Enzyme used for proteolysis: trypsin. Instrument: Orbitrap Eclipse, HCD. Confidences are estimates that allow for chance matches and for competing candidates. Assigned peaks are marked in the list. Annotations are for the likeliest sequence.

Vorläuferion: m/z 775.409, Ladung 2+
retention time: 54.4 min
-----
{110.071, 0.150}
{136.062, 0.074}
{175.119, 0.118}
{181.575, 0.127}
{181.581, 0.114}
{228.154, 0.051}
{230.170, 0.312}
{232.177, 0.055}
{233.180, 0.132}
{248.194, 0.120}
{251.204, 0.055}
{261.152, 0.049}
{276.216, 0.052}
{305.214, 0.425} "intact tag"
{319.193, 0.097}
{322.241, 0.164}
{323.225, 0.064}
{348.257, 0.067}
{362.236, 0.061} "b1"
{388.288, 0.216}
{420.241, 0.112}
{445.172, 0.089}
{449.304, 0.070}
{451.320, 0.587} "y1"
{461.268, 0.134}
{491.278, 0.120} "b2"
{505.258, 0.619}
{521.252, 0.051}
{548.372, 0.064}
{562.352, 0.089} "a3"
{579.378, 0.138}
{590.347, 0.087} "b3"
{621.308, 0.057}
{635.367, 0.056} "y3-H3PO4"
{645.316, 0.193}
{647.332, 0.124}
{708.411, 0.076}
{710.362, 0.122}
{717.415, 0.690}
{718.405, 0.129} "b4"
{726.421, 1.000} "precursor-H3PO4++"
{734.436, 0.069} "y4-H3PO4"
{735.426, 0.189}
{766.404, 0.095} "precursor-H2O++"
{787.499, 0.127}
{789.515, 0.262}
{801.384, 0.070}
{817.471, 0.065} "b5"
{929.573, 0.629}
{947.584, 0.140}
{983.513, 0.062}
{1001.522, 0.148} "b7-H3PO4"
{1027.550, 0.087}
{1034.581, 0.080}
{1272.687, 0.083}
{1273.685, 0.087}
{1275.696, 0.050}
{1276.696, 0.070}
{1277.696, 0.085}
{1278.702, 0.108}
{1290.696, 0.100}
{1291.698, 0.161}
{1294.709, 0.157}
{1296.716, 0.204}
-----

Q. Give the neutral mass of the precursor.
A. The value is 1548.803 Da, the product of (m/z − 1.00728) and 2.

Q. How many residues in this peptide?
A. It contains 8 residues.

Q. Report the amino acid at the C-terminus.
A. Residue: lysine (K).

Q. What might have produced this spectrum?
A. [TMTpro]-GEVQVS[Phospho]DK[TMTpro] - 99%

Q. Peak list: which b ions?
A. b1, b2, b3, b4 and b5.

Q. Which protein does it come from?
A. Ribosome maturation protein SBDS (Sbds, P70122), residues 91 to 98.